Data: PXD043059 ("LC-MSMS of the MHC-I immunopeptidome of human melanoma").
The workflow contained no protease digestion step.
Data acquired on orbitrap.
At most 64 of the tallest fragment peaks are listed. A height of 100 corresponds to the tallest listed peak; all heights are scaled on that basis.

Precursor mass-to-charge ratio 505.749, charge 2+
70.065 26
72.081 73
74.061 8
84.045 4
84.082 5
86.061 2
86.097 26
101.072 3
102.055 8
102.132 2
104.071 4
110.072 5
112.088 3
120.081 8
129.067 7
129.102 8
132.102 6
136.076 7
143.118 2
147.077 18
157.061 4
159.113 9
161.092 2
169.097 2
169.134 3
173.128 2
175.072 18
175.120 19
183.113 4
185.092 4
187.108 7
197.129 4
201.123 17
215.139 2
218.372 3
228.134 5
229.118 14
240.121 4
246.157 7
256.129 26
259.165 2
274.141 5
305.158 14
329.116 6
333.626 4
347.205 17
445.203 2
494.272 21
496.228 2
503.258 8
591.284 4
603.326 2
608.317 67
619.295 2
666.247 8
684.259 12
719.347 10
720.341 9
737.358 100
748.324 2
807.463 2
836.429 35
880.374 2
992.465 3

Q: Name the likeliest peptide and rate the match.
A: SSVENFTAR
P(correct): 99%

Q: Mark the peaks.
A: 72.081 [V immonium], 74.061 [T immonium], 84.045 [E-H2O immonium], 102.055 [E immonium], 112.088 [R-NH3 immonium], 120.081 [F immonium], 147.077 [a2], 157.061 [b2-H2O], 159.113 [int(SV-CO)], 169.097 [int(SV-H2O)], 175.072 [b2], 175.120 [y1], 187.108 [int(SV)], 201.123 [int(VE-CO)], 229.118 [int(VE)], 246.157 [y2], 256.129 [b3-H2O], 274.141 [b3], 347.205 [y3], 494.272 [y4], 608.317 [y5], 719.347 [y6-H2O], 737.358 [y6], 748.324 [b7-NH3], 836.429 [y7]

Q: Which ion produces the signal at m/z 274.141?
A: The identity of the m/z 274.141 peak is b3: the first 3 residues (SSV), charge 1+.